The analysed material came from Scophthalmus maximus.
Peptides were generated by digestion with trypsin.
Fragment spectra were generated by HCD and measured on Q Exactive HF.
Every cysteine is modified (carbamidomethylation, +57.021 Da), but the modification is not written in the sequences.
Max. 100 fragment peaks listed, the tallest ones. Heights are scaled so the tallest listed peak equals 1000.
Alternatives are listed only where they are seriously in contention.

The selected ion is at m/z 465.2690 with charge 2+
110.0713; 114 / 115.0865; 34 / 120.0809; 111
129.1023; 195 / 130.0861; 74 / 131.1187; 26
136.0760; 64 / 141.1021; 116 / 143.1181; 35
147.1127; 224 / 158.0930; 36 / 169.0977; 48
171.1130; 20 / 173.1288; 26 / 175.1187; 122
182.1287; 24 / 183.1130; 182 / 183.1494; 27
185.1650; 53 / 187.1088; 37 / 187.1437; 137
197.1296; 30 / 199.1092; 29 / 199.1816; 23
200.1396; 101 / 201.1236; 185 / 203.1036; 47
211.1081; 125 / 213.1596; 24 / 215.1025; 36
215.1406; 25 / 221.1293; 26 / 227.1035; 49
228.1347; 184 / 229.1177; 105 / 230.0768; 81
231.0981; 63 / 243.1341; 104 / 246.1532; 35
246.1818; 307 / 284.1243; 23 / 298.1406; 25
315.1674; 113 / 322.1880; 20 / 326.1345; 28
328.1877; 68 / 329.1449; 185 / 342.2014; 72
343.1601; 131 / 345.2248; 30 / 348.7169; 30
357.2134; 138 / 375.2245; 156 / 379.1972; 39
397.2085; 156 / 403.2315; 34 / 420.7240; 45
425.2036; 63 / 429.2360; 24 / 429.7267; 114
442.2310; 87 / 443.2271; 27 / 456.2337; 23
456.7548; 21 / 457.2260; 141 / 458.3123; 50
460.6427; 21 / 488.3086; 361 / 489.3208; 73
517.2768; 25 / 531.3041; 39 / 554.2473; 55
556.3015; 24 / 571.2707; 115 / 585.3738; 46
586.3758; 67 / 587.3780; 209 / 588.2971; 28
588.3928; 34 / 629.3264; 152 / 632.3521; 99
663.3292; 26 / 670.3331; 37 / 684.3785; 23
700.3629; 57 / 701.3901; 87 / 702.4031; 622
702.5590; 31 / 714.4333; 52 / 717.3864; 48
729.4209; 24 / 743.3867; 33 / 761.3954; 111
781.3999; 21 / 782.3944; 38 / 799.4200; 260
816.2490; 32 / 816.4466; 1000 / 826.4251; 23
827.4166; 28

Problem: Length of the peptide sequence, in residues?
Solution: 8 amino acid residues.

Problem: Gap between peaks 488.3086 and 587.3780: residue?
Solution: The match is valine (V): gap 99.0694, residue mass 99.0684.

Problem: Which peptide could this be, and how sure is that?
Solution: INDVIEVK 99%

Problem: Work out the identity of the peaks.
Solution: 147.11: y1, 246.18: y2, 375.22: y3, 488.31: y4, 587.38: y5, 702.40: y6, 816.45: y7, 228.13: b2, 343.16: b3, 442.23: b4, 129.10: y1-H2O, 130.09: y1-NH3, 357.21: y3-H2O, 799.42: y7-NH3, 211.11: b2-NH3, 326.13: b3-NH3, 425.20: b4-NH3, 200.14: a2, 315.17: a3, 456.75: precursor-NH3 2+, 185.17: internal VI-CO, 187.11: internal DV-CO, 201.12: internal EV-CO, 213.16: internal VI, 215.10: internal DV, 215.14: internal IE-CO, 229.12: internal EV, 230.08: internal ND, 243.13: internal IE, 328.19: internal DVI, 329.14: internal NDV, 342.20: internal VIE

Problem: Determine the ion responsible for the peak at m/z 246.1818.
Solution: The peak at m/z 246.1818 is the ion y2, which here means the last 2 residues (VK), charge 1+.

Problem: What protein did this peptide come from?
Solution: Unconventional myosin-Id (myo1d, A0A8D3EAK2), residues 359 to 366; number of other genes with the same peptide: 1.